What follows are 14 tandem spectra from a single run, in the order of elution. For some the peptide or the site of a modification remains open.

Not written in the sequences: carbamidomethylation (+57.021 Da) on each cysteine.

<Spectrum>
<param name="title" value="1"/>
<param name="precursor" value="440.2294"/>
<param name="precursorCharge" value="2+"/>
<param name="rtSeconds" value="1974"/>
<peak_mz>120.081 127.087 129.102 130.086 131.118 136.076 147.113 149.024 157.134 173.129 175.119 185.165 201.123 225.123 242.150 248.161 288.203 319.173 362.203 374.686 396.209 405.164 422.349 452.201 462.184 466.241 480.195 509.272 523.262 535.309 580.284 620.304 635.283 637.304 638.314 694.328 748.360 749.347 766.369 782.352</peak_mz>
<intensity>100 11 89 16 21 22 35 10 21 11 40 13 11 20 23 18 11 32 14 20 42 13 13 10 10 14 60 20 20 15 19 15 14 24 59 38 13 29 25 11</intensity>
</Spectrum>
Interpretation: LQEFNTK (fairly confident, 90%)
Error: -6.3 ppm; Cleavages seen: 6 of 6
Peak identities: F immonium at 120.081, y1-H2O at 129.102, y1-NH3 at 130.086, y1 at 147.113, b2-NH3 at 225.123, b2 at 242.150, y2 at 248.161, y3 at 362.203, y6-H2O++ at 374.686, y4 at 509.272, y5-H2O at 620.304, y5 at 638.314, y6-H2O at 748.360, y6-NH3 at 749.347, y6 at 766.369

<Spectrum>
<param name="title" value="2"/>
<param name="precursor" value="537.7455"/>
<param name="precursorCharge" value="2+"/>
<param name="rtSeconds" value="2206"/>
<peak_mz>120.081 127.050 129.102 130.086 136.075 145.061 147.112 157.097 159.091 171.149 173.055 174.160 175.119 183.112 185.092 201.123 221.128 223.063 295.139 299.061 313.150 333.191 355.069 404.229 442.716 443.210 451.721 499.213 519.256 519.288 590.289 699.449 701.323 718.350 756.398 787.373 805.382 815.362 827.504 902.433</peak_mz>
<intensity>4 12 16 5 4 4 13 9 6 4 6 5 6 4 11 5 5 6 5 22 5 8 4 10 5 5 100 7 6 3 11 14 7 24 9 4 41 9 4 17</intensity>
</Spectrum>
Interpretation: GDPSQADAWK (confident, 99%)
Error: -1.2 ppm; Cleavages seen: 8 of 9
Peak identities: y1-H2O at 129.102, y1-NH3 at 130.086, a2 at 145.061, y1 at 147.112, internal PS-CO at 157.097, W immonium at 159.091, b2 at 173.055, internal PS at 185.092, internal PSQ-H2O at 295.139, internal PSQ at 313.150, y2 at 333.191, y3 at 404.229, y8-H2O++ at 442.716, y8-NH3++ at 443.210, y8++ at 451.721, internal PSQAD at 499.213, y4 at 519.256, y5 at 590.289, y6-NH3 at 701.323, y6 at 718.350, y7-H2O at 787.373, y7 at 805.382, y8 at 902.433

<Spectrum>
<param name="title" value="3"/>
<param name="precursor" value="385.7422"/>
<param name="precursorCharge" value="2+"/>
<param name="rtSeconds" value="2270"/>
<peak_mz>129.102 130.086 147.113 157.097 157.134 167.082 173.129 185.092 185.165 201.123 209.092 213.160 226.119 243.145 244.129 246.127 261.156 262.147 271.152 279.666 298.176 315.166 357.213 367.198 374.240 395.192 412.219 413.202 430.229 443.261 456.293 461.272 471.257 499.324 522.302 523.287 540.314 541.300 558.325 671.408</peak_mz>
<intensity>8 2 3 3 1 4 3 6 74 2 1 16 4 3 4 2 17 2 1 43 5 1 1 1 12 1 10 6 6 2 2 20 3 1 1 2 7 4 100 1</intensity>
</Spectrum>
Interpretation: VIPSLNK (confident, 98%)
Error: +0.1 ppm; Cleavages seen: 6 of 6
Peak identities: y1-H2O at 129.102, y1-NH3 at 130.086, y1 at 147.113, internal PS-CO at 157.097, internal PS-H2O at 167.082, internal SL-CO at 173.129, internal PS at 185.092, a2 at 185.165, internal SL at 201.123, b2 at 213.160, y2-H2O at 243.145, y2-NH3 at 244.129, y2 at 261.156, y5-NH3++ at 271.152, y5++ at 279.666, internal IPS at 298.176, internal SLN at 315.166, y3-NH3 at 357.213, y3 at 374.240, internal PSLN at 412.219, y4-H2O at 443.261, y4 at 461.272, y5-H2O at 540.314, y5-NH3 at 541.300, y5 at 558.325, y6 at 671.408

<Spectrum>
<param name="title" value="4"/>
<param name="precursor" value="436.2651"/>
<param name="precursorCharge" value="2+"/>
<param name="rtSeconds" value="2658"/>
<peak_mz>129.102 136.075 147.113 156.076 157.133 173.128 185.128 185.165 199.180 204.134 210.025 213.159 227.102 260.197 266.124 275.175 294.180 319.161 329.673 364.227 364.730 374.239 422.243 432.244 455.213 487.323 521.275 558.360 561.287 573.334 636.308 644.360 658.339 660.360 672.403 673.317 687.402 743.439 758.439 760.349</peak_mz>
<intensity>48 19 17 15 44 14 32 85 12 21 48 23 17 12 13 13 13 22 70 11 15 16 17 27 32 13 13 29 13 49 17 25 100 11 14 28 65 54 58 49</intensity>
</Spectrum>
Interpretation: LAEALNLK (confident, 99%)
Error: -2.1 ppm; Cleavages seen: 7 of 7
Peak identities: y1-H2O at 129.102, y1 at 147.113, a2 at 157.133, b2 at 185.128, y2 at 260.197, y3 at 374.239, y4 at 487.323, y5 at 558.360, y6 at 687.402, y7 at 758.439

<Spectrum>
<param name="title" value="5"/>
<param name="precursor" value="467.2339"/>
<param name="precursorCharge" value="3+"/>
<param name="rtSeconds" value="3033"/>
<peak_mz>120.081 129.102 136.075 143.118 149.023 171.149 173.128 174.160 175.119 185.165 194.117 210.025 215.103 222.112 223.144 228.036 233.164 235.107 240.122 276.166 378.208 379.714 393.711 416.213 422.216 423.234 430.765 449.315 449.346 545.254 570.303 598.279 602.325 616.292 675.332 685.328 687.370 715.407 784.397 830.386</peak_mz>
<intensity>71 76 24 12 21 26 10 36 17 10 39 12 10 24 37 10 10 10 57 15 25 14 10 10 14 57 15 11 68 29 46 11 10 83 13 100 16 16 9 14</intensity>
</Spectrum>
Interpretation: KDTAEAVDFFTR (confident, 99%)
Error: +1.4 ppm; Cleavages seen: 8 of 11
Peak identities: F immonium at 120.081, y1 at 175.119, internal VD at 215.103, y2 at 276.166, b4 at 416.213, y3 at 423.234, b5 at 545.254, y4 at 570.303, b6-H2O at 598.279, b6 at 616.292, y5 at 685.328, y6 at 784.397, b8 at 830.386

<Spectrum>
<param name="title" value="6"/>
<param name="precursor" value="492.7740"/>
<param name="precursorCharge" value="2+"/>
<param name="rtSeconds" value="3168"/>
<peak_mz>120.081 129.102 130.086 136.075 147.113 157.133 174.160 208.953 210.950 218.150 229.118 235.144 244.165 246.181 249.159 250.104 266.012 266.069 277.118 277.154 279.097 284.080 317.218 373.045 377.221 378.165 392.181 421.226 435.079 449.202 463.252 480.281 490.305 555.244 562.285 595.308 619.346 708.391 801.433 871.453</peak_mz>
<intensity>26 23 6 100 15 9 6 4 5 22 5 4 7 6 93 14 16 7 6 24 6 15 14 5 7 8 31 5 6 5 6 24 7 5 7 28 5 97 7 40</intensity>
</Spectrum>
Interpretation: LYLDYVAK (confident, 99%)
Error: +0.7 ppm; Cleavages seen: 7 of 7
Peak identities: y1-H2O at 129.102, y1-NH3 at 130.086, Y immonium at 136.075, y1 at 147.113, y2 at 218.150, internal LD at 229.118, a2 at 249.159, b2 at 277.154, internal DY at 279.097, y3 at 317.218, internal DYV at 378.165, internal YLD at 392.181, internal DYVA at 449.202, y4-NH3 at 463.252, y4 at 480.281, internal YLDY at 555.244, y5 at 595.308, y6 at 708.391, y7 at 871.453

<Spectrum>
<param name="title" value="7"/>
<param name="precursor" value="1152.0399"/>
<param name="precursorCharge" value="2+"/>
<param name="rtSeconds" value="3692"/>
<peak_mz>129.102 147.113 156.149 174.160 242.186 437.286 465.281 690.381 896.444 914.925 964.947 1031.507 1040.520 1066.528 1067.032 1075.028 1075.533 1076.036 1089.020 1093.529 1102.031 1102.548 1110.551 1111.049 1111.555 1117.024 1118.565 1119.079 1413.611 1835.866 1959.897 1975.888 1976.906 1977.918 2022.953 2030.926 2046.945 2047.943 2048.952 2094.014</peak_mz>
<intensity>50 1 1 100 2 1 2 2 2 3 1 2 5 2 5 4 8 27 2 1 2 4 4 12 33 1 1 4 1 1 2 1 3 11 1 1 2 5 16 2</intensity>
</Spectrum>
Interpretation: unknown

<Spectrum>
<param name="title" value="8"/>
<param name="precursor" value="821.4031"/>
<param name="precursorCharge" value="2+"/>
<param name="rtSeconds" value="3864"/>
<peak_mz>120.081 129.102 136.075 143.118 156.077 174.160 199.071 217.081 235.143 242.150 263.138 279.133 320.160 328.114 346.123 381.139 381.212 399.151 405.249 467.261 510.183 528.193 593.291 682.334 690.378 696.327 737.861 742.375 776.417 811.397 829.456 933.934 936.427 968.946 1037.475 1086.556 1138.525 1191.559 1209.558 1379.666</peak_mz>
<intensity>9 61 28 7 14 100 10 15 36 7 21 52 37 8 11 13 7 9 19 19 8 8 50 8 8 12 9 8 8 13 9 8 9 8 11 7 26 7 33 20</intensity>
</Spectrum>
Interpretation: YVGIATTDLDPDSFK (confident, 99%)
Error: -1.0 ppm; Cleavages seen: 8 of 14
Peak identities: F immonium at 120.081, y1-H2O at 129.102, Y immonium at 136.075, a2 at 235.143, internal GIA at 242.150, b2 at 263.138, b3 at 320.160, internal DPD at 328.114, y3 at 381.212, y5 at 593.291, y8 at 936.427, y9 at 1037.475, y10 at 1138.525, y11-H2O at 1191.559, y11 at 1209.558, y13 at 1379.666

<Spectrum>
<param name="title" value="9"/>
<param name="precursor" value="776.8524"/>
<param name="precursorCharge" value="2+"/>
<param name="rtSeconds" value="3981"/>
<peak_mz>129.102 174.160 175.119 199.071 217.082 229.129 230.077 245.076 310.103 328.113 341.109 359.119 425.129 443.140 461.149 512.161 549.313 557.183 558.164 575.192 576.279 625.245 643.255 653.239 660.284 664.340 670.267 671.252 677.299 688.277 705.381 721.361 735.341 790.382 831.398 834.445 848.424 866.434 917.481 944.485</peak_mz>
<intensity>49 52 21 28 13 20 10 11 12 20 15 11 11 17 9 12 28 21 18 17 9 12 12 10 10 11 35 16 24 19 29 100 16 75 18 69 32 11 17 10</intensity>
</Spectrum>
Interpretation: unassigned

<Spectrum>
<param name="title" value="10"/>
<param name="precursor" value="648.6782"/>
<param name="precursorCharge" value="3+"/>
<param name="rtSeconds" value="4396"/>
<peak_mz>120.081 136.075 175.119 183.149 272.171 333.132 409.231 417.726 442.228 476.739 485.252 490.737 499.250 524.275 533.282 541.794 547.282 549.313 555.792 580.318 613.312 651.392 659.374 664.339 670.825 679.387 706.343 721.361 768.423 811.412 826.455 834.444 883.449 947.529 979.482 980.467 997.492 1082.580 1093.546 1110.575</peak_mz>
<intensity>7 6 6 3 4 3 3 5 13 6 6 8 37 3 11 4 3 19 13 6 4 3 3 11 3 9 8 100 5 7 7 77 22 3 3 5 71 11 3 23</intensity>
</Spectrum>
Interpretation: unknown

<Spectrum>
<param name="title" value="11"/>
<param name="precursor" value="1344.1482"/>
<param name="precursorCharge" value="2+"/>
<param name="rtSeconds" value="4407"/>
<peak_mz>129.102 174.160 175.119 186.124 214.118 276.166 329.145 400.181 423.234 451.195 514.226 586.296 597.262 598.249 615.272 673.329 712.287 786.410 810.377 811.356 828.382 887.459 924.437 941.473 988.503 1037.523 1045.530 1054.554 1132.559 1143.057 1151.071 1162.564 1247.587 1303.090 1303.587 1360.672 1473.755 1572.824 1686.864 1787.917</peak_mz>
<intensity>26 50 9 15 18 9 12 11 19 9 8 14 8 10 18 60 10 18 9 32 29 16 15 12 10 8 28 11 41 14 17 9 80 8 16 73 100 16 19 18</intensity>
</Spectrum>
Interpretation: no confident match

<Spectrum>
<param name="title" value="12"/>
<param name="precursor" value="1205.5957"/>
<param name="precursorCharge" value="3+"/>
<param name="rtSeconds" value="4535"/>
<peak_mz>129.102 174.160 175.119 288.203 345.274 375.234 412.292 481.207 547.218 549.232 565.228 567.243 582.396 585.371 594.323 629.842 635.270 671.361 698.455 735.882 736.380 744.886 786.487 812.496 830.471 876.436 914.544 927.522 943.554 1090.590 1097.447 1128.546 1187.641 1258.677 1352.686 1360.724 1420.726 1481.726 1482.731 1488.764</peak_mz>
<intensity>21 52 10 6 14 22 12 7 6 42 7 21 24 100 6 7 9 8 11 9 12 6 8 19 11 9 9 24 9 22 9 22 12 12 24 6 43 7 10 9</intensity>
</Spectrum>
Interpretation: no reliable match

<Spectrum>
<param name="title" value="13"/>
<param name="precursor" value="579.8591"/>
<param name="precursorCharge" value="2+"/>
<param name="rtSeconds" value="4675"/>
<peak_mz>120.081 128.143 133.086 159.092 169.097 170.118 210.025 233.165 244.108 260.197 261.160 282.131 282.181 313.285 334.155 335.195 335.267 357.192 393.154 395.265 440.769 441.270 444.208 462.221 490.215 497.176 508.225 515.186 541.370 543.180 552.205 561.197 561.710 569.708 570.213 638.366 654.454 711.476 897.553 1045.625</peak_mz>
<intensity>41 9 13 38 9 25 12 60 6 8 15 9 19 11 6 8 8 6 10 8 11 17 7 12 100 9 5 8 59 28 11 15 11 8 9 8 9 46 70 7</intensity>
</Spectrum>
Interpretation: no confident match

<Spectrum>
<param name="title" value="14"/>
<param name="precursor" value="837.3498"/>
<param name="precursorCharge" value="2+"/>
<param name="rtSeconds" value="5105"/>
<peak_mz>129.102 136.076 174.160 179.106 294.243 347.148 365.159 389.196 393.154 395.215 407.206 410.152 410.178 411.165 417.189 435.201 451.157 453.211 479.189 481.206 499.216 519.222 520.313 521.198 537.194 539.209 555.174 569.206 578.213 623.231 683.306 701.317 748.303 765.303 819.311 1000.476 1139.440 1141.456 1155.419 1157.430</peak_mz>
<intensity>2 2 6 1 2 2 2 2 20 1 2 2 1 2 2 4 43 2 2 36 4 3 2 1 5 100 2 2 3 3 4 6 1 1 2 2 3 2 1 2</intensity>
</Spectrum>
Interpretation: no confident match

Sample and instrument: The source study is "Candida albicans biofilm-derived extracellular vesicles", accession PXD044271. Organism of origin: Candida albicans. The digest was prepared with trypsin. Acquisition was done on Q Exactive HF.